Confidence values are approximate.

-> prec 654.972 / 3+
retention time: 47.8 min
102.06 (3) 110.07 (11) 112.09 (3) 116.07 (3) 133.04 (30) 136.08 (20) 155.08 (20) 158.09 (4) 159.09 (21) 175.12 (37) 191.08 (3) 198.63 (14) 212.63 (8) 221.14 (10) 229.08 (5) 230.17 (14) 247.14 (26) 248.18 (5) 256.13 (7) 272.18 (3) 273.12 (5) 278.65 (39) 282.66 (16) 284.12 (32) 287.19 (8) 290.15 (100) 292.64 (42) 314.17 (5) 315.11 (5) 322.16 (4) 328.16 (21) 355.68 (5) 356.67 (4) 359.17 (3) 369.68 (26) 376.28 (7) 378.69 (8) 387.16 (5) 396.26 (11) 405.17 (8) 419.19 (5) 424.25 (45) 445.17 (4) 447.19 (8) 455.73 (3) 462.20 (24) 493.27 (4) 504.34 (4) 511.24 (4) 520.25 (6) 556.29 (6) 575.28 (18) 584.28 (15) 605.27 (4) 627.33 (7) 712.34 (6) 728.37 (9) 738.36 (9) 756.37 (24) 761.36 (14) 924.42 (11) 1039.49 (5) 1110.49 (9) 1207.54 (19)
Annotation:
  175.12 y1
  290.15 y2
  405.17 y3
  462.20 y4
  575.28 y5
  761.36 y6
  924.42 y7
  1110.49 y9
  1207.54 y10
  287.19 b1
  424.25 b2
  212.63 b2²⁺
  584.28 b3
  292.64 b3²⁺
  328.16 b4²⁺
  756.37 b5
  378.69 b5²⁺
  455.73 b7²⁺
  1039.49 b8
  520.25 b8²⁺
  158.09 y1-NH3
  273.12 y2-NH3
  387.16 y3-H2O
  445.17 y4-NH3
  738.36 b5-H2O
  369.68 b5-H2O²⁺
  511.24 b8-H2O²⁺
  396.26 a2
  556.29 a3
  728.37 a5
  155.08 PG internal
  256.13 TPG internal
  284.12 PGE internal
  447.19 PGEY internal
  102.06 E immonium
  110.07 H immonium
  112.09 R-NH3 immonium
  133.04 C(cam) immonium
  136.08 Y immonium
  159.09 W immonium
  230.17 whole tag
Assignment: (tmt)-GHC(cam)ATPGEYWLGN(deam)DR (firm, 99%)
Bonds covered: 14 of 14; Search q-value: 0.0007; Protein: Fibrinogen beta chain (fgb, I3K9D6); Protein positions: 335-349; Species: Oreochromis niloticus; Observed mass: 1961.894 Da; Residues the ladder does not order: none

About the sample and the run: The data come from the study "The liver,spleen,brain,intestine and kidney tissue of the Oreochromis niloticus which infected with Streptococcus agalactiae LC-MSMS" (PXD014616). Source organism: Oreochromis niloticus niloticus. Recorded for this sample: fraction: 5. The proteins underwent trypsin digestion. The instrument in this experiment was Q Exactive; ions were fragmented by HCD.